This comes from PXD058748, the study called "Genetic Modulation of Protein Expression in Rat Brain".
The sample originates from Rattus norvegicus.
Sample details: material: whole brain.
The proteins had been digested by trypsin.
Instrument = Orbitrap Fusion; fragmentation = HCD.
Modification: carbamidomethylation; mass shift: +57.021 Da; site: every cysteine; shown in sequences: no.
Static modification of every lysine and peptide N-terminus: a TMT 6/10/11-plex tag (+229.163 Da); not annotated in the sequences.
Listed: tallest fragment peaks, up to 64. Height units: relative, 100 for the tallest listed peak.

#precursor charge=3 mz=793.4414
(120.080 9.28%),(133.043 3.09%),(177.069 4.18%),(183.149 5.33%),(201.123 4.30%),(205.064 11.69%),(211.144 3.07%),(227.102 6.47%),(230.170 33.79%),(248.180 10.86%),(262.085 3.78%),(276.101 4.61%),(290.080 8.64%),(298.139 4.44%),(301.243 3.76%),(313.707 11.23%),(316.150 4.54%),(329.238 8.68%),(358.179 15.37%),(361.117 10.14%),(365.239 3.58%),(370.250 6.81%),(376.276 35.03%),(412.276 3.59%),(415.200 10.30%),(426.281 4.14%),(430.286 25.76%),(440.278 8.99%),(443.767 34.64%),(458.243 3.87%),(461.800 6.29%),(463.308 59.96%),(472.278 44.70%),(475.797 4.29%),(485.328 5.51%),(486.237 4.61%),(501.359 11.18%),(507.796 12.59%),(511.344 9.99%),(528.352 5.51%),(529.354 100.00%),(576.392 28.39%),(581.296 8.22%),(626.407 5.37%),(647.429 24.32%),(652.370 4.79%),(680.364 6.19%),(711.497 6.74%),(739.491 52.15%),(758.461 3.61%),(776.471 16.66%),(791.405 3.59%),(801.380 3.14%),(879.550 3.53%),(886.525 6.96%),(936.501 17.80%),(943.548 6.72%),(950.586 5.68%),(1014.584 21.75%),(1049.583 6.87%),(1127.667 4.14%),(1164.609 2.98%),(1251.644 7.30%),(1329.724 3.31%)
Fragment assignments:
529.354  b3
463.308  y2
739.491  b5
376.276  y1
230.170  tag ion
576.392  y3
430.286  b2
647.429  y4
1014.584  b8
936.501  y6
776.471  y5
358.179  PLM[Oxidation] internal
205.064  M[Oxidation]G internal
501.359  a3
415.200  PLM[Oxidation]G internal
361.117  CEA internal
511.344  b3-18
329.238  b1
290.080  CE internal
1251.644  y9
886.525  b6
1049.583  y7
711.497  a5
943.548  b7
950.586  b8-64
626.407  b4
183.149  PL-28 internal
486.237  PLM[Oxidation]GA internal
276.101  M[Oxidation]GA internal
316.150  ISD internal
298.139  ISD-18 internal
201.123  TV internal
177.069  M[Oxidation]G-28 internal
1127.667  b9
262.085  CE-28 internal
301.243  a1
758.461  y5-18
412.276  b2-18
879.550  b7-64
1329.724  b11
133.043  immonium C(cam)
211.144  PL internal
1164.609  y8
Putative peptide: VTVPLM[Oxidation]GAISDLCEALSK - 0.99
Mods: oxidation on M6; Chemical formula: C98[13C]8H182N22[15N]2O32S2; Protein match: Ubiquitin carboxyl-terminal hydrolase 4 (Usp4, B2GUZ1); Order not shown by the fragments: none